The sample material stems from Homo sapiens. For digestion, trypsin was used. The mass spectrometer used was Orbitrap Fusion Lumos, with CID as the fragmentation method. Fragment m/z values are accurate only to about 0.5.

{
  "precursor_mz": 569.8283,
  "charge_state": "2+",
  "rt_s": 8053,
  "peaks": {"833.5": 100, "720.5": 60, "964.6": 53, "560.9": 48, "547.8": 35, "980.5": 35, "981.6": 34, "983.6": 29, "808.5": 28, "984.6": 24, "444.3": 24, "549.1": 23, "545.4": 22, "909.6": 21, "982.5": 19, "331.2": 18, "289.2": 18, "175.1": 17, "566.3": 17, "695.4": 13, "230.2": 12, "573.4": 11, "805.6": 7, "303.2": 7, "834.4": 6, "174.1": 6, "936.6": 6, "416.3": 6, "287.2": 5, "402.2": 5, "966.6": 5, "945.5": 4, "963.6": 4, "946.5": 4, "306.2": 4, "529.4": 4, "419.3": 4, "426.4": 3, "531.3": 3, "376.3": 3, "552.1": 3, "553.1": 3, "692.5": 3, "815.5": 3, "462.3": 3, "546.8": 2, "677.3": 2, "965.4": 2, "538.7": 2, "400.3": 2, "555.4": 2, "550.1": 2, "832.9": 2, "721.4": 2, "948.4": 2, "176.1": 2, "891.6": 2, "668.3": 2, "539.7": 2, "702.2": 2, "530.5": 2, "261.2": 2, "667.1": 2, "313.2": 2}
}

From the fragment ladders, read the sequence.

The neutral mass of the precursor (m/z 569.8283, 2+) is 1137.642 Da.

y ions in order from the C-terminus, measured from water plus a proton (19.018):
y1 175.1: +156.1 = R
y2 306.2: +131.1 = M
y3 419.3: +113.1 = L/I
y4 566.3: +147.0 = F
y5 695.4: +129.1 = E
y6 808.5: +113.1 = L/I
Remainder from the last y ion to MH+: 330.1 = T with the terminal +229.16

With a proton (1.007) as the starting point, the b ladder from the N-terminus reads:
b1 331.2: +330.2 = T with the terminal +229.16
b2 444.3: +113.1 = L/I
b3 573.4: +129.1 = E
b4 720.5: +147.1 = F
b5 833.5: +113.0 = L/I
b6 964.6: +131.1 = M
What remains between the final b ion and the whole peptide (MH+, less water)? 156.0 = R

The peptide in the match is (tmt)-TLEFLMR, at 1137.642 Da by calculation. The masses do not tell L from I, so that choice is not read from the ladders.

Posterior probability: 99%
Fragment annotation:
y1 175.1
y2-NH3 289.2
a1 303.2
y2 306.2
b1 331.2
y3-NH3 402.2
a2 416.3
y3 419.3
b2-H2O 426.4
b2 444.3
a3 545.4
b3-H2O 555.4
prec-H2O++ 560.9
y4 566.3
b3 573.4
y5-H2O 677.3
a4 692.5
y5 695.4
b4 720.5
b4 M+1 721.4
a5 805.6
y6 808.5
b5-H2O 815.5
b5 833.5
b5 M+1 834.4
a6 936.6
b6 964.6
b6 M+1 965.4